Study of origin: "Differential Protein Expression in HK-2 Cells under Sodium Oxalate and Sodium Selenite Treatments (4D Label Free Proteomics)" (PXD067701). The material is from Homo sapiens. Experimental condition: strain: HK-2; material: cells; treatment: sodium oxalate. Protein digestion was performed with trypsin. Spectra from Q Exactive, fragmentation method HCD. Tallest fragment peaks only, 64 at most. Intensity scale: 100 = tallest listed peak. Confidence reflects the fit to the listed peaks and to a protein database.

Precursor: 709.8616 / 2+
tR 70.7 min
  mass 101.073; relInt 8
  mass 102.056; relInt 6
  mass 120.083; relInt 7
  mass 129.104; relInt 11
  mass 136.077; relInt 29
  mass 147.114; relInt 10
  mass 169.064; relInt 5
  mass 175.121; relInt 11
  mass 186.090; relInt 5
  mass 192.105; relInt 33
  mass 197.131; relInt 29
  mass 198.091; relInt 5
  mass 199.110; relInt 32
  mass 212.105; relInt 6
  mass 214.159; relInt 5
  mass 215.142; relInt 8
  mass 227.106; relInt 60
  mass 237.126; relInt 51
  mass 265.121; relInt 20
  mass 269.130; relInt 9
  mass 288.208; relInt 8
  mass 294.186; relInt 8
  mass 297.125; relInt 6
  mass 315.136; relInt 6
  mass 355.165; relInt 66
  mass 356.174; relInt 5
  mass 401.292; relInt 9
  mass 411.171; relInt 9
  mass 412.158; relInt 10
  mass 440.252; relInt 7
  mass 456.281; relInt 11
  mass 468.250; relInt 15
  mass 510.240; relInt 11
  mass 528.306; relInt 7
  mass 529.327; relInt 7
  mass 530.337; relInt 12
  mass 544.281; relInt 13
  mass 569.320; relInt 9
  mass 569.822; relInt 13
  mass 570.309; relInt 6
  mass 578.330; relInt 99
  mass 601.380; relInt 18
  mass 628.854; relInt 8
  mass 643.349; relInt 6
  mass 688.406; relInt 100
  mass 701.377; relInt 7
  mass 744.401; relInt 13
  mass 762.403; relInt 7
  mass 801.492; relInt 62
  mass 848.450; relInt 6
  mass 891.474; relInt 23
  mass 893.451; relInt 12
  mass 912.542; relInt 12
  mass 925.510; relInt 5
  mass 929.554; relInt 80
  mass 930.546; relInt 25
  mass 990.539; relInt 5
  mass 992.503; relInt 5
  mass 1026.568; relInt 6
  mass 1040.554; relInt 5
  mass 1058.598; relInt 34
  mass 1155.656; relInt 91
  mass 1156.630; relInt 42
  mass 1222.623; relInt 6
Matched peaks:
102.056,a1
120.083,F immonium
129.104,y1-H2O
136.077,Y immonium
147.114,y1
169.064,b2-H2O
294.186,y2
297.125,b4-H2O
315.136,b4
411.171,b5-H2O
510.240,b6-H2O
544.281,y4
643.349,y5
744.401,y6
891.474,y7
990.539,y8
Top candidate: EGGANVFTVSYFK (confidence 0.90)
PTMs: none | Calculated mass: 1417.6878 Da | Mass error: +14.7 ppm | Protein match: Aspartate--tRNA ligase, cytoplasmic (DARS1, P14868) | Taxon: Homo sapiens | Observed mass: 1417.709 Da | Termini: one end was not made by the enzyme | Order not shown by the fragments: E1-A4, S10-Y11